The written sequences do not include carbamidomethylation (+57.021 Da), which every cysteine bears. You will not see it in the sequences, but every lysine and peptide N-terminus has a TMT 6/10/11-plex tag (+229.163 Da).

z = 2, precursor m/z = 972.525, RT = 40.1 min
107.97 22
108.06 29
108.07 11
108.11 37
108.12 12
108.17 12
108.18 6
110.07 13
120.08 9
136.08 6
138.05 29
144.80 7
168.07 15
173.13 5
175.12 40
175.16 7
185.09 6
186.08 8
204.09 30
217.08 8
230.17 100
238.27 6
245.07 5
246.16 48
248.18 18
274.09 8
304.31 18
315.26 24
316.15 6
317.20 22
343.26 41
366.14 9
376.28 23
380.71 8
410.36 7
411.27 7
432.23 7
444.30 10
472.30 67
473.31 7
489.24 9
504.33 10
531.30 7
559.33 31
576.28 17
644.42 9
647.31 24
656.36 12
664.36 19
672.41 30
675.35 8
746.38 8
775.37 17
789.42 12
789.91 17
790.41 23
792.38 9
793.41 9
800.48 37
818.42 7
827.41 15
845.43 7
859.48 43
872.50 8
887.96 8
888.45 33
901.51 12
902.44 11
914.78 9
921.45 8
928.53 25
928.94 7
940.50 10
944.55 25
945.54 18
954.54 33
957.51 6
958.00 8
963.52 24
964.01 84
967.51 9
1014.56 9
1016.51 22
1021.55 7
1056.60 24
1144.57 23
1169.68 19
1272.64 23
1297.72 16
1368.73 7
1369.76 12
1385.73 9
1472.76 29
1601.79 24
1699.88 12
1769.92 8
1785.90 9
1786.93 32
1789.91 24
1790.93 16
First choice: LESLQQQLQASNEAR (0.99)
Modifications: only the fixed ones
Formula: C78[13C]4H139N24[15N]O29
Calculated mass: 1943.0275 Da
Explained intensity: 49%
Protein: Nuclear mitotic apparatus protein 1 (Numa1, F1LW91)
Protein's organism: Rattus norvegicus
Order not shown by the fragments: N12-E13
Identified fragments: 175.12 is y1 | 217.08 is int. ES | 230.17 is tag ion | 246.16 is y2 | 315.26 is a1 | 343.26 is b1 | 444.30 is a2 | 472.30 is b2 | 489.24 is y4 | 559.33 is b3 | 576.28 is y5 | 644.42 is a4 | 647.31 is y6 | 672.41 is b4 | 775.37 is y7 | 792.38 is y14-H2O++ | 800.48 is b5 | 888.45 is y8 | 928.53 is b6 | 963.52 is prec-H2O++ | 964.01 is prec-NH3++ | 1016.51 is y9 | 1056.60 is b7 | 1144.57 is y10 | 1169.68 is b8 | 1272.64 is y11 | 1297.72 is b9 | 1385.73 is y12 | 1472.76 is y13 | 1601.79 is y14 | 1769.92 is b14

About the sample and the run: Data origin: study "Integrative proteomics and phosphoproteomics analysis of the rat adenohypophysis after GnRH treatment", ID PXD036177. The sample analysed here came from Rattus norvegicus. Sample conditions: material: adenohypophysis; multiplexed conditions: negative control and GnRH (gonadorelin) treated. Protease for the digest: trypsin. Which instrument and fragmentation? Q Exactive HF and HCD.